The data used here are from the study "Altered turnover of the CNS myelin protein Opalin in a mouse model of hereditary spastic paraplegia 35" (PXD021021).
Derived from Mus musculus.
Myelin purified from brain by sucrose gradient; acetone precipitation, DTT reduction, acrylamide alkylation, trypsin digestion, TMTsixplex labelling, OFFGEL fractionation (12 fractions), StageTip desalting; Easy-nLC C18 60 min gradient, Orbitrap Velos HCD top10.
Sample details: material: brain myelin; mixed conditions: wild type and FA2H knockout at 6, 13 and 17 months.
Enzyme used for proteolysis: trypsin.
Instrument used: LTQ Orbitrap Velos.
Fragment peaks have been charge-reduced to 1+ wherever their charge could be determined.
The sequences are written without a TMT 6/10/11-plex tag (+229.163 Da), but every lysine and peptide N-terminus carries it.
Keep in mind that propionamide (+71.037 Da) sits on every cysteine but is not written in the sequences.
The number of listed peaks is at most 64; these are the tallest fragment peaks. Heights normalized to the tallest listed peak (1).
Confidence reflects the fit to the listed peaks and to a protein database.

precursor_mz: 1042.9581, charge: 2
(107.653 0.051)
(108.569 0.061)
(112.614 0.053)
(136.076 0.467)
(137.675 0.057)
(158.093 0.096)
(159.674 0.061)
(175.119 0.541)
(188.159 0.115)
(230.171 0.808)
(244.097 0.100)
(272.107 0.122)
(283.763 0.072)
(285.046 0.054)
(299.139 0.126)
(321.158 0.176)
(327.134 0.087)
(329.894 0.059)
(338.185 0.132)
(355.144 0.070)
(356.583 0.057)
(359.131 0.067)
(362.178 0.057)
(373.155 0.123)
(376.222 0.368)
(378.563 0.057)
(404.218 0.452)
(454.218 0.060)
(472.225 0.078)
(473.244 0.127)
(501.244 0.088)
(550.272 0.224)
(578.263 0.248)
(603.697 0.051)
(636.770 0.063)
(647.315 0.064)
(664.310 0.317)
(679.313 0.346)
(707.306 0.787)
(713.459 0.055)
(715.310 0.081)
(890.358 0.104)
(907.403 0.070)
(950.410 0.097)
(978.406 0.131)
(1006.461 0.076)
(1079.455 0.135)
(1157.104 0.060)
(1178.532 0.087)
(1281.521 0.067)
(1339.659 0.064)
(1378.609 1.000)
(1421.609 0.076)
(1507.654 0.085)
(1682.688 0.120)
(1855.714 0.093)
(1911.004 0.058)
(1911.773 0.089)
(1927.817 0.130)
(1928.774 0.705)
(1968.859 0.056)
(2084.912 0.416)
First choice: CCEPCTVNEYYYR (confidence 0.99)
PTMs: only the fixed ones
Precursor mass error: +0.6 ppm
Explained intensity: 73%
From protein: P2X purinoceptor 7 (P2rx7, Q9Z1M0)
Taxon: Mus musculus
Measured neutral mass: 2083.902 Da
Residues whose order the peaks leave open: P4-C5, N8-E9
Ions assigned:
175.119 → y1 +R
338.185 → y2 +Y
501.244 → y3 +Y
664.310 → y4 +Y
907.403 → y6 +NE
1006.461 → y7 +V
1378.609 → y10 +PCT
1507.654 → y11 +E
404.218 → b1 +C
578.263 → b2 +C
707.306 → b3 +E
978.406 → b5 +PC
1079.455 → b6 +T
1178.532 → b7 +V
1421.609 → b9 +NE
158.093 → y1-NH3
321.158 → y2-NH3
376.222 → a1
550.272 → a2
679.313 → a3
950.410 → a5
2084.912 → p
272.107 → PC internal
299.139 → YY-CO internal
327.134 → YY internal
355.144 → PCT-H2O internal
373.155 → PCT internal
472.225 → PCTV internal
715.310 → PCTVNE internal
136.076 → immonium Y
230.171 → cleaved tag